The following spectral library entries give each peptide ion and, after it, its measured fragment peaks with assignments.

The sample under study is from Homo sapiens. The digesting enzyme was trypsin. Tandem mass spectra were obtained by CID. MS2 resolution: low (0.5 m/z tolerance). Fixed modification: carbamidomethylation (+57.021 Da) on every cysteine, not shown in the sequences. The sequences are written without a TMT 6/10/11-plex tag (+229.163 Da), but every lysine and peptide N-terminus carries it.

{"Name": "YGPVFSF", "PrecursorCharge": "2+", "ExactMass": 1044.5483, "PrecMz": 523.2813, "MZ": [165.97, 199.04, 207.06, 217.22, 230.17, 235.11, 244.98, 253.15, 254.06, 299.11, 310.72, 317.07, 365.12, 367.26, 368.31, 376.13, 377.20, 382.15, 393.23, 397.15, 398.17, 400.12, 401.27, 404.15, 405.19, 424.13, 426.72, 431.73, 432.43, 440.81, 441.93, 449.00, 450.01, 459.38, 460.50, 473.81, 474.77, 477.00, 479.04, 489.19, 490.29, 491.50, 494.40, 500.78, 505.29, 506.83, 514.38, 515.75, 556.04, 556.93, 596.51, 620.27, 621.26, 646.30, 647.57, 653.33, 669.25, 670.18, 671.24, 793.39, 862.43, 880.34, 881.51, 948.36], "int": [16, 1, 8, 2, 6, 10, 8, 49, 3, 5, 7, 5, 2, 1, 1, 11, 3, 4, 1, 16, 3, 46, 3, 2, 2, 2, 9, 10, 2, 52, 2, 1, 1, 2, 1, 2, 2, 3, 3, 2, 2, 1, 2, 1, 29, 3, 84, 2, 1, 2, 2, 2, 1, 65, 3, 1, 1, 2, 2, 100, 6, 43, 5, 3], "ion": ["y1", "", "", "", "", "y2-H2O", "", "y2", "", "", "", "", "", "", "", "", "", "y3-H2O", "", "", "", "y3", "y3+i", "", "", "", "", "", "", "", "", "", "", "", "", "", "", "", "", "", "", "", "", "", "", "", "parent-H2O^2", "", "", "", "", "", "", "b4", "", "", "", "", "", "b5", "b6-H2O", "b6", "b6+i", ""]}
Est. probability: 98%

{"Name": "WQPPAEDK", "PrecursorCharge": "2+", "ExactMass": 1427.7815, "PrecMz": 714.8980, "MZ": [230.17, 276.08, 376.29, 377.23, 388.11, 394.90, 416.18, 433.22, 443.36, 456.28, 473.28, 490.22, 491.27, 516.27, 530.47, 542.95, 544.22, 545.22, 565.22, 587.32, 589.23, 602.38, 605.72, 618.16, 620.20, 637.04, 641.25, 651.28, 655.96, 657.54, 659.20, 661.12, 661.95, 669.27, 670.28, 671.09, 679.73, 682.96, 687.84, 690.03, 691.20, 692.38, 694.13, 697.23, 698.27, 703.32, 706.06, 788.20, 841.99, 868.53, 885.32, 886.40, 938.31, 995.15, 996.57, 1013.33, 1053.41, 1054.43, 1199.57, 1270.62, 1271.69, 1272.52, 1273.58, 1274.66], "int": [16, 3, 45, 6, 6, 3, 29, 7, 5, 4, 4, 8, 14, 12, 4, 5, 92, 9, 6, 8, 6, 9, 4, 3, 6, 4, 3, 15, 4, 6, 4, 5, 6, 4, 4, 5, 4, 19, 8, 4, 5, 7, 4, 31, 9, 4, 41, 13, 5, 5, 100, 18, 9, 4, 21, 6, 24, 7, 7, 7, 9, 6, 14, 6], "ion": ["", "", "y1", "y1+i", "a1", "", "b1", "", "y6^2", "", "y2-H2O", "", "y2", "a2", "", "", "b2", "b2+i", "", "", "", "y3-H2O", "", "", "y3", "", "b3", "", "", "", "", "", "", "", "", "", "", "", "", "", "y4", "", "", "", "", "", "parent-H2O^2", "y5", "", "", "y6", "y6+i", "b6", "", "y7-NH3", "y7", "b7", "b7+i", "", "", "", "", "", ""]}
Est. probability: 99%

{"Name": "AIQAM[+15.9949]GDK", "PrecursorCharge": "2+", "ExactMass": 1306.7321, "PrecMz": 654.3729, "MZ": [230.14, 301.16, 376.25, 414.28, 542.25, 548.20, 613.52, 622.30, 631.20, 636.30, 645.40, 702.28, 766.16, 868.45, 894.30, 932.30, 1007.52, 1150.66], "int": [2, 2, 8, 2, 2, 1, 3, 100, 1, 1, 5, 1, 1, 3, 1, 5, 1, 1], "ion": ["", "b1", "y1", "b2", "b3", "y3", "b4", "", "", "", "parent-H2O^2", "", "", "", "", "b7", "", ""]}
Est. probability: 99%